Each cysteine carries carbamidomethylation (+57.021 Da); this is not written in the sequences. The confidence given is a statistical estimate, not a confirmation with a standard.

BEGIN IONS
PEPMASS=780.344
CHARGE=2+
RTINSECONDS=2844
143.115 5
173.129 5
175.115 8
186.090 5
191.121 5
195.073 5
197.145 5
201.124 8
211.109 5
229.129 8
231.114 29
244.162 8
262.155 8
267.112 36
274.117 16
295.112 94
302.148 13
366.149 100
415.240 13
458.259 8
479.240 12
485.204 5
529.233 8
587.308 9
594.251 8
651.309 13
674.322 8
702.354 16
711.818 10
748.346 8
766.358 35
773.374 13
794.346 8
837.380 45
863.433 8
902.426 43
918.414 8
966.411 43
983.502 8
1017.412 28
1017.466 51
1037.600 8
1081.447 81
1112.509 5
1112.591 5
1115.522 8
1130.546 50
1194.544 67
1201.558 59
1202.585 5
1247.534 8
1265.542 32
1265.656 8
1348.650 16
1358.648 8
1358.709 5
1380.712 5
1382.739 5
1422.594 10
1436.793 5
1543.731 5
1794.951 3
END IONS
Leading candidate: M[+15.9949]FALDEADEM[+15.9949]LSR, 0.99
Formula: C64H102N16O25S2
Monoisotopic mass: 1558.6643 Da
Bonds covered: 8 of 12
Stretches of unproven order: M1-F2, E9-L11, S12-R13
Interpreted peaks:
173.13  int LS-CO
201.12  int LS
231.11  b2-CH4SO
262.16  y2
267.11  a2
295.11  b2
302.15  b3-CH4SO
366.15  b3
479.24  b4
594.25  b5
651.31  y5
748.35  precursor-CH4SO^2+
794.35  b7
837.38  y7
902.43  y8-CH4SO
966.41  y8
1081.45  y9
1194.54  y10
1247.53  y11-H2O
1348.65  y12-CH4SO

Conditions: The sample was taken from Cyprinus carpio. Recorded for this sample: material: skin mucus; treatment: Ichthyophthirius multifiliis exposure by cohabitation; time: 9 days post-exposure; group: exposed 9 days. Peptides were generated by digestion with trypsin. Spectra from TripleTOF 5600.